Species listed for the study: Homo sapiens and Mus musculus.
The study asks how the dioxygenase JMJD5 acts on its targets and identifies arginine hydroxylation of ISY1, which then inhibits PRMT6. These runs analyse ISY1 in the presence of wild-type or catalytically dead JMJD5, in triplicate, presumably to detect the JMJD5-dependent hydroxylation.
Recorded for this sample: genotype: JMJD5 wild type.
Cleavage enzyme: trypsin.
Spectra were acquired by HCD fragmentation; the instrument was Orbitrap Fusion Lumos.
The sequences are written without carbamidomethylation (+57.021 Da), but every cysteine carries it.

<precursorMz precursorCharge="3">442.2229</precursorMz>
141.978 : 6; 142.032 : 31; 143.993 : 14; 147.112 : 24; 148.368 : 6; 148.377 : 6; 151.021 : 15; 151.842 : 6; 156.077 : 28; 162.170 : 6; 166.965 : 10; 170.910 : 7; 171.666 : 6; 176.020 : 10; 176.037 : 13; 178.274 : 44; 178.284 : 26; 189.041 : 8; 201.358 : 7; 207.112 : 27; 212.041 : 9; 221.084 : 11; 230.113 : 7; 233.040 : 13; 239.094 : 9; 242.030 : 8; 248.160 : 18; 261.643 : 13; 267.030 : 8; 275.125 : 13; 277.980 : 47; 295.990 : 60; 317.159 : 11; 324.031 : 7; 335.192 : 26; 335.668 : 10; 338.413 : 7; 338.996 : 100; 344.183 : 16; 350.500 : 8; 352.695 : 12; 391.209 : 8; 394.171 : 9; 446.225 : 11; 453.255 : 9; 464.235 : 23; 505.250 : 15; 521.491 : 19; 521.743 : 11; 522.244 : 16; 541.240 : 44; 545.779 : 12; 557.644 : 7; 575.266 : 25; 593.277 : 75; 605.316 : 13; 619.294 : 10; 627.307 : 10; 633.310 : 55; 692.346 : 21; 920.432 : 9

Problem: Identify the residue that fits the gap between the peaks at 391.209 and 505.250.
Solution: The step is 114.041; asparagine (N) has residue mass 114.043 and matches it.

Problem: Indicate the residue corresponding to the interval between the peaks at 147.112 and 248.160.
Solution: Difference 101.048, in line with threonine (T) (residue mass 101.048).

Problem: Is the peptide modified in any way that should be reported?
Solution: Nope.

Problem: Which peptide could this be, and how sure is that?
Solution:
1) AYRNQVEESTK (99%)

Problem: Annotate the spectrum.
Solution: 147.112 y1+; 248.160 y2+; 335.192 y3+; 464.235 y4+; 593.277 y5+; 692.346 y6+; 545.779 y9++; 627.307 y10++; 391.209 b3+; 505.250 b4+; 633.310 b5+; 317.159 b5++; 446.225 y4-H2O+; 575.266 y5-H2O+; 207.112 a2+; 605.316 a5+

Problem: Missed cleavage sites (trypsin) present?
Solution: 1; cleavage was missed after R3.

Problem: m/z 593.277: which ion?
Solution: mz=593.277; ion=y5+; description=the last 5 residues (EESTK), charge 1+

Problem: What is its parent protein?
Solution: Sarcolemmal membrane-associated protein (SLMAP, Q14BN4, Homo sapiens), residues 533 to 543.